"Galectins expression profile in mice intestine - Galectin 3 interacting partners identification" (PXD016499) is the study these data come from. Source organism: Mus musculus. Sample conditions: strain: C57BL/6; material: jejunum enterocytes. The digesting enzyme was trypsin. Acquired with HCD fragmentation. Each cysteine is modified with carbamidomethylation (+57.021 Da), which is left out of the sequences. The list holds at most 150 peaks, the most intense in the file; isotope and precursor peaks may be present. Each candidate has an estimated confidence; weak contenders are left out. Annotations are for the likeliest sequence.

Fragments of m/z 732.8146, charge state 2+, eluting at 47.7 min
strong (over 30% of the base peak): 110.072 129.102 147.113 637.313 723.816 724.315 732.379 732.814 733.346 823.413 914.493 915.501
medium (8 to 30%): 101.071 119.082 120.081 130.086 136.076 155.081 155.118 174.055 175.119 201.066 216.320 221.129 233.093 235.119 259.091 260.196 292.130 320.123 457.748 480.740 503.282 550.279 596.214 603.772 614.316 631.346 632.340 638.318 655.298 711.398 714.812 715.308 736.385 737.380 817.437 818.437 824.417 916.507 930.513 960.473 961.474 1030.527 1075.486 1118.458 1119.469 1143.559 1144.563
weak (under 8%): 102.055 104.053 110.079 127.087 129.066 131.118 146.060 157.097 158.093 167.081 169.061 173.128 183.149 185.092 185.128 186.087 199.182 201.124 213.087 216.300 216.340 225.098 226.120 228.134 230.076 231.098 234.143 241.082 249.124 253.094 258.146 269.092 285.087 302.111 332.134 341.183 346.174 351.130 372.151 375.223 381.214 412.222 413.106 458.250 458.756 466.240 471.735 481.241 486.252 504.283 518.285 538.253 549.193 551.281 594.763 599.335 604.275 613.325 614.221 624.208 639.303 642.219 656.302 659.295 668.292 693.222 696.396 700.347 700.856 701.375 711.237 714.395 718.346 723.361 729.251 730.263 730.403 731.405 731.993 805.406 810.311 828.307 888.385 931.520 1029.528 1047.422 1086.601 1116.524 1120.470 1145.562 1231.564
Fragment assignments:
- y1 +R, 175.119
- y4 +PFM, 550.279
- y5 +S, 637.313
- y6 +V, 736.385
- y7 +S, 823.413
- y8 +H, 960.473
- y8^2, 480.740
- y9^2 +D, 538.253
- y10^2 +M, 603.772
- y11^2 +E, 668.292
- b2 +EE, 259.091
- b5 +MDH, 642.219
- b6 +S, 729.251
- y1-NH3, 158.093
- y7-H2O, 805.406
- y8-H2O^2, 471.735
- y10-H2O^2, 594.763
- y11-H2O^2, 659.295
- b2-H2O, 241.082
- b5-H2O, 624.208
- b6-H2O, 711.237
- b7-H2O, 810.311
- a1, 102.055
- a2, 231.098
- a5, 614.221
- p-H2O^2, 723.816
- p^2, 732.814
- imm. M, 104.053
- imm. H, 110.072
- imm. F, 120.081
- y8^2+i, 481.241
- y4+i, 551.281
- y10^2+i, 604.275
- y5+i, 638.318
- p-H2O^2+i, 724.315
- y7+i, 824.417
- y8+i, 961.474
Top hit: EEMDHSVSPFMR - 0.99
Chemical formula: C61H93N17O21S2 | Calculated monoisotopic mass: 1463.6173 Da | Precursor mass error: -1.8 ppm | Source protein: Sulfotransferase 1 family member D1 (Sult1d1, Q3UZZ6) | Position in protein: 246-257 | Residues the ladder does not order: P9-M11